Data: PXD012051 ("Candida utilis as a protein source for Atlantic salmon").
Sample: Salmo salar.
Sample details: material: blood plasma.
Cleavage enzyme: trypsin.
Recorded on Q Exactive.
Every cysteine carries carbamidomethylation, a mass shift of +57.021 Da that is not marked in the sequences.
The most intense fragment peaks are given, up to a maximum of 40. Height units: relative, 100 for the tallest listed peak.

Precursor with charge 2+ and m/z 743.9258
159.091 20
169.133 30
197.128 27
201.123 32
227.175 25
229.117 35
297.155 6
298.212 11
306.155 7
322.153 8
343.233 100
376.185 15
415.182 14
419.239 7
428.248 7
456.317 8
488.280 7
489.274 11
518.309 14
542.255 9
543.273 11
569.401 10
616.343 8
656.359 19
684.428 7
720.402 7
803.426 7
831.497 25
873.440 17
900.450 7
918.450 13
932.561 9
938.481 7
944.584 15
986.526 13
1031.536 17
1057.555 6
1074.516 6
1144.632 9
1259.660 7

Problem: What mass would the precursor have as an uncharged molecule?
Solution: The neutral mass is 1485.837 Da, from (m/z − 1.00728) × 2.

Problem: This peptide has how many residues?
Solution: It contains 13 residues.

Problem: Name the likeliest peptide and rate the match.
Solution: LDADKIFDLLPVK
ID confidence: 99%

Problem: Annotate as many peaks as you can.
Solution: y3 (343.233), y4 (456.317), y5 (569.401), y6 (684.428), y7 (831.497), y8 (944.584), b2 (229.117), b4 (415.182), b5 (543.273), b6 (656.359), b7 (803.426), b8 (918.450), b9 (1031.536), b10 (1144.632), b8-18 (900.450), a2 (201.123), internal PV-28 (169.133), internal PV (197.128), internal LL (227.175), internal IFD (376.185), internal ADKI (428.248)

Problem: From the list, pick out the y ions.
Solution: y3, y4, y5, y6, y7 and y8.

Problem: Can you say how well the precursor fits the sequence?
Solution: Compared with the calculated m/z (743.9294), the error amounts to -4.9 ppm.